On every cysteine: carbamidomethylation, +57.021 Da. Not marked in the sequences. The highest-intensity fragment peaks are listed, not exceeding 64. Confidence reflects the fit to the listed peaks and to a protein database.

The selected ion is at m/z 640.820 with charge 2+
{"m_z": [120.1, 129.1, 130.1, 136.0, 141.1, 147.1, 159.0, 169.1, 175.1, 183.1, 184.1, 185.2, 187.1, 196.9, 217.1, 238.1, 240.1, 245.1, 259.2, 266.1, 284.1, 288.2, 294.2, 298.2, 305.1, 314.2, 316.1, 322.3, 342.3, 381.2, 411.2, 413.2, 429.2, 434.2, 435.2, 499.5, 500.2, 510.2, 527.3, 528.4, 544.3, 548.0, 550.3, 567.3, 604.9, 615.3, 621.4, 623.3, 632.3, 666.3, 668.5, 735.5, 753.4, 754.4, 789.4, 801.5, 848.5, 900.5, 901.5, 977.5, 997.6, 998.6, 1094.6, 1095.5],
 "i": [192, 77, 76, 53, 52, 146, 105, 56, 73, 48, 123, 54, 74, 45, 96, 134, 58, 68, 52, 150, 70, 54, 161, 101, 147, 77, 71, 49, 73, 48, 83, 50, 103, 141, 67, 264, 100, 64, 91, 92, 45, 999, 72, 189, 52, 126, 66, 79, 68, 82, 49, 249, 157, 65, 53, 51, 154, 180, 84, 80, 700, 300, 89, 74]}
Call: [+27.9949]-GTPPFSVSWFK
Probability: 85%
Alternatives: n/a
Chemical formula: C63H85N13O16; Cleavages seen: 9 of 10; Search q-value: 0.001; Source protein: Titin (TTN, Q8WZ42); Position in protein: 8727-8737; Residues the ladder does not order: G1-T2
Ions assigned:
120.1,F immonium
129.1,y_1-18
147.1,y_1
169.1,b_2-18
187.1,b_2
266.1,b_3-18
284.1,b_3
294.2,y_2
381.2,b_4
499.5,y_8(2+)
510.2,b_5-18
528.4,b_5
548.0,y_9(2+)
550.3,y_4-17
567.3,y_4
615.3,b_6
666.3,y_5
735.5,y_6-18
753.4,y_6
754.4,y_6 iso1
801.5,b_8
900.5,y_7
901.5,y_7 iso1
997.6,y_8
998.6,y_8 iso1
1094.6,y_9
1095.5,y_9 iso1

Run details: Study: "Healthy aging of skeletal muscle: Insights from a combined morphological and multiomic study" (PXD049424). Origin (species): Homo sapiens. The sample: material: skeletal muscle biopsy; clinical group: healthy (no neuromuscular disorder); extract: whole tissue protein lysate, tryptic digest. Digestion was done with trypsin. Fragmentation by HCD; spectra measured on Orbitrap Fusion Lumos. MS2 resolution: low (0.5 m/z tolerance).